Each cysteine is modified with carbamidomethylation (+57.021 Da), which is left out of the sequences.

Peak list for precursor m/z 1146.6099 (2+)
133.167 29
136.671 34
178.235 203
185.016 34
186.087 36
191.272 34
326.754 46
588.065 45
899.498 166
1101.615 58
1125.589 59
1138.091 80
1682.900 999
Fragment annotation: 899.498 y9 | 1682.900 y16 | 186.087 b2 | 1138.091 precursor-NH3++
Candidates: {"GQPVLDCGSPIRIPVGAETLGR": "60%", "anything else": "40%"}
Neutral mass: 2291.205 Da

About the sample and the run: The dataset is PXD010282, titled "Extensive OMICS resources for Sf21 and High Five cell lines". Species listed for the study: Spodoptera frugiperda and Trichoplusia ni. Experimental condition: strain: High Five; material: cells; extract: tryptic peptides, high pH reversed-phase prefractionated; method: MaxQuant Andromeda peak list, HCD FTMS. Proteolytic enzyme: trypsin. Fragments with a clear isotope pattern were recalculated as singly charged ions.